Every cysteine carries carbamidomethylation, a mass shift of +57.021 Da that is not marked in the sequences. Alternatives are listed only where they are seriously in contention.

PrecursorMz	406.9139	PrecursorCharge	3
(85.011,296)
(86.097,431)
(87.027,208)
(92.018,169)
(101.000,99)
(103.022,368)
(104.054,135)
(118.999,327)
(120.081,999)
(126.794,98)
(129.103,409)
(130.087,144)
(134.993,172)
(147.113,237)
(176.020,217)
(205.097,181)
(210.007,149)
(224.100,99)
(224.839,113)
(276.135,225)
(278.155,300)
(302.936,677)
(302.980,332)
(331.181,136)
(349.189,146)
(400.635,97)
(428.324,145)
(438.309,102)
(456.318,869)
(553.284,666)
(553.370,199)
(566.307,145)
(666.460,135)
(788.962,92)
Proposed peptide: KLTLPLFGAMK (prob. 99%)
Error: -0.6 ppm
Matched intensity: 60%
Bond coverage: 6 of 10
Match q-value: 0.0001
Species: Homo sapiens
Neutral mass: 1217.720 Da
Order taken from the database: K1-L4, F7-G8
Peak annotations: 86.10 -> immonium L/I, 104.05 -> immonium M, 120.08 -> immonium F, 129.10 -> y1-18, 130.09 -> y1-17, 147.11 -> y1, 205.10 -> FG internal, 276.14 -> FGA internal, 278.16 -> y2, 331.18 -> y3-18, 349.19 -> y3, 428.32 -> a4, 438.31 -> b4-18, 456.32 -> b4, 553.28 -> y5, 553.37 -> b5, 666.46 -> b6

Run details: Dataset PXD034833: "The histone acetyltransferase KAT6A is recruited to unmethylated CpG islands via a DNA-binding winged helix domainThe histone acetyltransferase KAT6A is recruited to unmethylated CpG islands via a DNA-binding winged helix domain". Organism: Homo sapiens. Affinity purification–mass spectrometry to identify interaction partners of the histone acetyltransferase KAT6A. FLAG-HA-tagged wild-type KAT6A, a winged helix WH1 KQ-AA DNA-binding mutant and a FLAG-HA-GFP control were stably expressed in HEK293 cells and immunoprecipitated, in biological triplicates. Experimental condition: strain: HEK293; material: cells; extract: FLAG immunoprecipitation. Proteins were proteolysed with trypsin. Note that the data were acquired on Q Exactive HF with HCD fragmentation.